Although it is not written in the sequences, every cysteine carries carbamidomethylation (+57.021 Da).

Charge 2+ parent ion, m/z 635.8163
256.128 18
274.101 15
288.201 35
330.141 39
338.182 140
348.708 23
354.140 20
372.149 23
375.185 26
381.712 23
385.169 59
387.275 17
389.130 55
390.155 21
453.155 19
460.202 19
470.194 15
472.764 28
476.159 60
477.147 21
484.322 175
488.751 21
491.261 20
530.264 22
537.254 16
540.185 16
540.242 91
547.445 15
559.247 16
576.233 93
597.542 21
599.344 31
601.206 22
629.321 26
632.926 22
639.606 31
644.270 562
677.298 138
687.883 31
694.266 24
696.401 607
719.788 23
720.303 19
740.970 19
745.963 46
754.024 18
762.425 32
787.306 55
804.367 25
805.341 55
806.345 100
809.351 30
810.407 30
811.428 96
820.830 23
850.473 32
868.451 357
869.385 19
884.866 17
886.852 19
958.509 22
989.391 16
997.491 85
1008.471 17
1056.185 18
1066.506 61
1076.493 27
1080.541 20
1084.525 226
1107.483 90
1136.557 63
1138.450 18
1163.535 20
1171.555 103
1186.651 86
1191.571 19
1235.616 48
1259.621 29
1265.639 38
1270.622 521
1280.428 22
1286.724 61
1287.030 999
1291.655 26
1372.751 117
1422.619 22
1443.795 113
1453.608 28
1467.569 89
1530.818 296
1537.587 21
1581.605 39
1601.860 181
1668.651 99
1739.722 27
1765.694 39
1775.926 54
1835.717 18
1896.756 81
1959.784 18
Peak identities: b3-H2O = 256.128, int(SEG) = 274.101, y2 = 288.201, y6^2 = 348.708, b4-H2O = 385.169, int(SEGD) = 389.130, b5 = 460.202, y4 = 484.322, y5 = 599.344, y6 = 696.401, b8 = 787.306, y7 = 811.428, y8 = 868.451, y9 = 997.491, y10-H2O = 1066.506, y10 = 1084.525, y11 = 1171.555, precursor = 1270.622
Proposed peptide: VSSEGDPDPVLR
Confidence: firm, 99%
Modified residues: none; Elemental formula: C53H87N15O21; Calculated monoisotopic mass: 1269.6201 Da; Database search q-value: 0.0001; Protein: Probable ATP-dependent RNA helicase DHX35 (Dhx35, A2ACQ1); Position in protein: 597-608; Species: Mus musculus; Neutral mass: 1269.618 Da; Order not shown by the fragments: P9-V10, L11-R12

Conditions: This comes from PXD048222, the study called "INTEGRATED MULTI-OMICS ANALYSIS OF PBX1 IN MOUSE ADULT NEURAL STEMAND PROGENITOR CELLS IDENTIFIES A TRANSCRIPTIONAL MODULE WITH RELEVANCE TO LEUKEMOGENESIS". Organism(s): Mus musculus. Peptides were generated by digestion with trypsin. Instrument = timsTOF Pro 2. Fragments with a clear isotope pattern were recalculated as singly charged ions.